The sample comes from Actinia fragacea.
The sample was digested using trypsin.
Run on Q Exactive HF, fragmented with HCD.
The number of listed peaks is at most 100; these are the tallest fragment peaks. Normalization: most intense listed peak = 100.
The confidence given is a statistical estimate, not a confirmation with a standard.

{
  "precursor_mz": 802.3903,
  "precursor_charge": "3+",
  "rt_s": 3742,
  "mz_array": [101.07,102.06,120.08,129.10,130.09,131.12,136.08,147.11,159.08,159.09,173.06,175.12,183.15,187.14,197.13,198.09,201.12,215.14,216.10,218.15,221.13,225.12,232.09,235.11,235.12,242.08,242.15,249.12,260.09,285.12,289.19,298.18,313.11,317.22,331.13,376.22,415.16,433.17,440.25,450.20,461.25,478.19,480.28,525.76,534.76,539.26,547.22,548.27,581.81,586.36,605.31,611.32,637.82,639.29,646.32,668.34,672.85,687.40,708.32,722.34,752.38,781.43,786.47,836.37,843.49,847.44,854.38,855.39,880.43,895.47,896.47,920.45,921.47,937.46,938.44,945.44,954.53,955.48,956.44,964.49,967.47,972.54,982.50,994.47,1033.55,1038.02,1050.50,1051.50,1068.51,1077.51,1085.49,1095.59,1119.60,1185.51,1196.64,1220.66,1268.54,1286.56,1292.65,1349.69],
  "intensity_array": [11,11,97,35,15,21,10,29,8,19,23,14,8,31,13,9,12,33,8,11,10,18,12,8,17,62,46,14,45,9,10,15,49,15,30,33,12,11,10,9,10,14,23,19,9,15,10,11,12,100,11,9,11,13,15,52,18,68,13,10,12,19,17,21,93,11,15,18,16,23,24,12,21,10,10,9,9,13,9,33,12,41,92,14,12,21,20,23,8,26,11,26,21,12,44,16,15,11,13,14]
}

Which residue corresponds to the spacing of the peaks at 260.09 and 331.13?
Measured gap 71.04 versus residue mass 71.04: a match to alanine (A).

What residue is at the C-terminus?
Lysine (K).

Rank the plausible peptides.
DGSAFSFTDKETFEGVTPISAAK
Reliability: 99%

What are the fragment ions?
102.06 (immonium E), 120.08 (immonium F), 129.10 (y1-H2O), 130.09 (y1-NH3), 147.11 (y1), 159.08 (SA internal), 173.06 (b2), 198.09 (GSA-H2O internal), 201.12 (y2-NH3), 216.10 (GSA internal), 218.15 (y2), 221.13 (FT-CO internal), 232.09 (a3), 235.11 (FS internal), 242.08 (b3-H2O), 249.12 (FT internal), 260.09 (b3), 289.19 (y3), 298.18 (VTP internal), 313.11 (b4-H2O), 331.13 (b4), 376.22 (y4), 440.25 (PISAA internal), 450.20 (a5), 478.19 (b5), 547.22 (b6-H2O), 586.36 (y6), 687.40 (y7), 708.32 (b13-H2O++), 786.47 (y8), 843.49 (y9), 847.44 (y16++), 954.53 (y10-H2O), 955.48 (y18-H2O++), 964.49 (y18++), 972.54 (y10), 1038.02 (y19++), 1119.60 (y11), 1185.51 (b11), 1220.66 (y12), 1268.54 (b12-H2O), 1286.56 (b12), 1349.69 (y13)
Probable second peptide in the scan: LQPHEFQGGTITISNLGMYGIK, 3+, precursor 802.08. Ions: 242.15 (b2), 317.22 (y3), 480.28 (y4), 605.31 (b5), 611.32 (y5), 668.34 (y6), 752.38 (b6), 781.43 (y7), 880.43 (b7), 895.47 (y8), 982.50 (y9), 994.47 (b9), 1095.59 (y10), 1196.64 (y11)